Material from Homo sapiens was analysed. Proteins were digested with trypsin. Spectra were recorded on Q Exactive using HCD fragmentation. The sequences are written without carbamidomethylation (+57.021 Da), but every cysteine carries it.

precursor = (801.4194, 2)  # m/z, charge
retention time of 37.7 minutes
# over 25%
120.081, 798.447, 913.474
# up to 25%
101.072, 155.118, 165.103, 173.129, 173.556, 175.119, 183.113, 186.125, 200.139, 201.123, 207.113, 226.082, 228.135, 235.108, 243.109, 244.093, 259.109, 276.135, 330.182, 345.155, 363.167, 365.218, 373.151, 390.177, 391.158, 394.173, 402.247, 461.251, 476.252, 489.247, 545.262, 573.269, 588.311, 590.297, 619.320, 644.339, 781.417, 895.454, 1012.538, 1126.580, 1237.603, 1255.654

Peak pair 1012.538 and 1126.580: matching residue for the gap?
The observed gap, 114.042, agrees with the residue mass of asparagine (N), 114.043.

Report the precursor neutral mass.
Using (m/z − 1.00728) × 2, the mass is 1600.824 Da.

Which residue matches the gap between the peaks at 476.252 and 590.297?
The separation is 114.045, consistent with asparagine (N) at residue mass 114.043.

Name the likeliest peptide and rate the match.
LSFQNVDPLGENIR (confidence 99%)

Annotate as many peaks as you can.
- 175.119: y1
- 402.247: y3
- 588.311: y5
- 798.447: y7
- 913.474: y8
- 1012.538: y9
- 1126.580: y10
- 201.123: b2
- 476.252: b4
- 590.297: b5
- 781.417: y7-NH3
- 895.454: y8-H2O
- 619.320: y11-NH3++
- 183.113: b2-H2O
- 330.182: b3-H2O
- 573.269: b5-NH3
- 173.129: a2
- 200.139: int NI-CO
- 207.113: int SF-CO
- 226.082: int EN-H2O
- 228.135: int NI
- 235.108: int SF
- 243.109: int QN
- 244.093: int EN
- 276.135: int FQ
- 345.155: int SFQ-H2O
- 363.167: int SFQ
- 390.177: int FQN
- 489.247: int FQNV
- 101.072: immonium Q
- 120.081: immonium F